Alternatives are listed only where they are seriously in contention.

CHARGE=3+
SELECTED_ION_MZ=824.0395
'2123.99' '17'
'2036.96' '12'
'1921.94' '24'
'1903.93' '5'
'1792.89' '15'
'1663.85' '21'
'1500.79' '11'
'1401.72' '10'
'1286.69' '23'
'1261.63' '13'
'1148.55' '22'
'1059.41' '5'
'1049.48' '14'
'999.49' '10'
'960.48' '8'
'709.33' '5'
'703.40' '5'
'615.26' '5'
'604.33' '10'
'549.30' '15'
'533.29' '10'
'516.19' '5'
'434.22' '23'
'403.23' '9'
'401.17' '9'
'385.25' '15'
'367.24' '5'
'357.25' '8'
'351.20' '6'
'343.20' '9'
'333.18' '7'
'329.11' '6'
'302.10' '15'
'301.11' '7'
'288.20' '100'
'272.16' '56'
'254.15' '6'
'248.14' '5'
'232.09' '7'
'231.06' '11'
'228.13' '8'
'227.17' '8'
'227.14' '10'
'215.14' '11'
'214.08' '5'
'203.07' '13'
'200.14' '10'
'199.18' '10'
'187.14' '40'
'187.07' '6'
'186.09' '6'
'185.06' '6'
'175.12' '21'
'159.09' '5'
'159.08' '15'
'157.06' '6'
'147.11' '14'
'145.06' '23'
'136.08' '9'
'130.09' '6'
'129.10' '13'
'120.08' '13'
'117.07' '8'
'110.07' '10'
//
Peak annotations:
117.07 → a2
136.08 → immonium Y
145.06 → b2
175.12 → y1
214.08 → b3-H2O
232.09 → b3
288.20 → y2
329.11 → b4-H2O
403.23 → y3
960.48 → y8
1286.69 → y11
1401.72 → y12
1500.79 → y13
1663.85 → y14
1792.89 → y15
1903.93 → y16-H2O
1921.94 → y16
2036.96 → y17
2123.99 → y18
Peptide: SGSDSDEEYVDAVRPITMDDLR (prob. 99%)
Chemical formula: C101H160N28O42S | Protein match: Outer mitochondrial transmembrane helix translocase isoform X1 (LOC118271774, A0A9R0EU02) | Precursor neutral mass: 2469.097 Da

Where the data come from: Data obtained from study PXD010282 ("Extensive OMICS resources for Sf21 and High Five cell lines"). Species in the dataset: Spodoptera frugiperda and Trichoplusia ni. Sample conditions: strain: Sf21; material: cells; extract: tryptic peptides, high pH reversed-phase prefractionated; method: MaxQuant Andromeda peak list, HCD FTMS. Protease for the digest: trypsin. Fragments with a clear isotope pattern were recalculated as singly charged ions.